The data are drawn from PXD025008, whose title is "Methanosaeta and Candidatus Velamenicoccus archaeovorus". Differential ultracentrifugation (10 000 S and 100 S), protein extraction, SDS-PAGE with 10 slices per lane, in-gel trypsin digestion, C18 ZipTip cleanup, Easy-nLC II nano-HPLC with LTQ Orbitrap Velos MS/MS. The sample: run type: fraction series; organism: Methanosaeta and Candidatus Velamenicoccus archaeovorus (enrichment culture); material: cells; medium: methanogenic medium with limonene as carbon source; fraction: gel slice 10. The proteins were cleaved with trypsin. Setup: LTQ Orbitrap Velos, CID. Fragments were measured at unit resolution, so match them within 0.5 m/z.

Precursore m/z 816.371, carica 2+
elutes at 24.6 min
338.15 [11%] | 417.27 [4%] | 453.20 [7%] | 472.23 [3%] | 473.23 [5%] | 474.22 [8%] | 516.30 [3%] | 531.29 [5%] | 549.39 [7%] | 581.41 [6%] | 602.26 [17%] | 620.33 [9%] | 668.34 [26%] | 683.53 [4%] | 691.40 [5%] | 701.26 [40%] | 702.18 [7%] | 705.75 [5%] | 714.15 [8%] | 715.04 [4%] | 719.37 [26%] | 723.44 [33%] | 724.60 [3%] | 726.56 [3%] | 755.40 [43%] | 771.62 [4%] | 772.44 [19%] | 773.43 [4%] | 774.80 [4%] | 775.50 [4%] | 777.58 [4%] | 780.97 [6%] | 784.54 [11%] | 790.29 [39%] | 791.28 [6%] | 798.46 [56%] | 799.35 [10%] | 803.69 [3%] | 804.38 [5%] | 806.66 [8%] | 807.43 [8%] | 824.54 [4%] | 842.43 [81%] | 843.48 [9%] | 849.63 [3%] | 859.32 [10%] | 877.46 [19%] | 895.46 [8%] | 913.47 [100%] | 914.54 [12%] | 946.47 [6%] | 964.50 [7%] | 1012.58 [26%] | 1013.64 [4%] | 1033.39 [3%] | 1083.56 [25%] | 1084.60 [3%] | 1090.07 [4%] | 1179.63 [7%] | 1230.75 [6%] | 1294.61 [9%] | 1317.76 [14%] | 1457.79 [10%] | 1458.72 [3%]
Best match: SVQSM[+15.9949]AVASSSQDYR
Conf.: secure
Theoretical neutral mass: 1630.7257 Da
Matched intensity: 72%
Stretches of unproven order: S1-V2, S4-M5
Assignments: 338.15 y2, 453.20 y3, 531.29 b5-H2O, 549.39 b5, 581.41 y4, 602.26 b6-H2O, 620.33 b6, 668.34 y5, 691.40 a7, 719.37 b7, 723.44 y13^2+, 755.40 y6, 772.44 b8-H2O, 790.29 b8, 791.28 b8 13C, 824.54 y7-H2O, 842.43 y7, 843.48 y7 13C, 859.32 b9-H2O, 877.46 b9, 895.46 y8-H2O, 913.47 y8, 914.54 y8 13C, 946.47 b10-H2O, 964.50 b10, 1012.58 y9, 1013.64 y9 13C, 1083.56 y10, 1084.60 y10 13C, 1179.63 b12, 1294.61 b13, 1317.76 y12, 1457.79 b14, 1458.72 b14 13C